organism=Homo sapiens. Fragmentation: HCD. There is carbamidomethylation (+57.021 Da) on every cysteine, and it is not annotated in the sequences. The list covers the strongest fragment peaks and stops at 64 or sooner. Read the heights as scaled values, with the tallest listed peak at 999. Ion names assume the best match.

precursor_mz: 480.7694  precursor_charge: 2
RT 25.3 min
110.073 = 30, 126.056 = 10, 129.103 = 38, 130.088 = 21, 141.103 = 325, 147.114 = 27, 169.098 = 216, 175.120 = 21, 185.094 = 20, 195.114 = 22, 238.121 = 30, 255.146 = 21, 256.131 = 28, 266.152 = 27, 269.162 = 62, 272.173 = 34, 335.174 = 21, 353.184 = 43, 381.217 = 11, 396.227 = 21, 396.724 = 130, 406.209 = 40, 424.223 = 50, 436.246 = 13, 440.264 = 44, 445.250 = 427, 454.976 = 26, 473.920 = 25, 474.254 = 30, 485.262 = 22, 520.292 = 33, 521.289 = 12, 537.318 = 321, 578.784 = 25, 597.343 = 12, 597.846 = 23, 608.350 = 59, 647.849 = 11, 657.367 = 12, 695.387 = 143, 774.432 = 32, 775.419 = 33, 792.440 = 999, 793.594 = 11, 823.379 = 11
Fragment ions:
y1 175.120
y2 272.173
y4 440.264
y5 537.318
y5++ 269.162
y6 608.350
y7 695.387
y8 792.440
y8++ 396.724
y9++ 445.250
b2 169.098
b3 266.152
b4 353.184
b5 424.223
y2-NH3 255.146
y5-NH3 520.292
y8-H2O 774.432
y8-NH3 775.419
y9-H2O++ 436.246
b4-H2O 335.174
b5-H2O 406.209
a2 141.103
a5 396.227
int(PS) 185.094
int(PP) 195.114
int(PSA-H2O) 238.121
int(PSA) 256.131
Top hit: APPSAPPAPR [0.99]
Elemental formula: C43H69N13O12; Theoretical neutral mass: 959.5189 Da; Error: +5.6 ppm; Measured neutral mass: 959.524 Da